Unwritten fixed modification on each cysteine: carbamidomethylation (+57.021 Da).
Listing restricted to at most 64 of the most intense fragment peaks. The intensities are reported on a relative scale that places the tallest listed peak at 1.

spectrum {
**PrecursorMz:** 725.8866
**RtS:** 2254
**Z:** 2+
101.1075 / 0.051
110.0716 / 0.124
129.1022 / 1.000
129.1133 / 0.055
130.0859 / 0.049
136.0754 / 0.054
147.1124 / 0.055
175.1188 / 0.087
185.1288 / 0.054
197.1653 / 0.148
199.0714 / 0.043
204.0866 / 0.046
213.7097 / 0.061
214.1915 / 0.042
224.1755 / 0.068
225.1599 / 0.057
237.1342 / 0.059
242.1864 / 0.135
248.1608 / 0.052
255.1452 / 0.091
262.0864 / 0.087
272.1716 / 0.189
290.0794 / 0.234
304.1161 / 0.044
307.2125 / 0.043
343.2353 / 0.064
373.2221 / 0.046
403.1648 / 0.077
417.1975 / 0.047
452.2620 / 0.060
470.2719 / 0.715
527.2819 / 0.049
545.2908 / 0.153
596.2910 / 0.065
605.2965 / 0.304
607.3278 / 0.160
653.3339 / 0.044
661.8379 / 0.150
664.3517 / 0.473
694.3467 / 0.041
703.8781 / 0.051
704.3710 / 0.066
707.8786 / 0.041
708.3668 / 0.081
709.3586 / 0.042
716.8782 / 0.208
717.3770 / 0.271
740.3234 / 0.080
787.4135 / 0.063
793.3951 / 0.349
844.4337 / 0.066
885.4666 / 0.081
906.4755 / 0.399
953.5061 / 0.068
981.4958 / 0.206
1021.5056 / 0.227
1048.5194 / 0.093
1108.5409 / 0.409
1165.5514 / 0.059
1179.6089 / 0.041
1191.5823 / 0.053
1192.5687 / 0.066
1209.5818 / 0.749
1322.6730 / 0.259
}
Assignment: unknown

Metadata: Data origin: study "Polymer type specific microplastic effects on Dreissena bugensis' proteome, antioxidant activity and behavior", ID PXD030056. The sample under study is from Dreissena rostriformis bugensis. Sample conditions: material: digestive gland. Digestion protease: trypsin. MS/MS acquired on Q Exactive HF-X.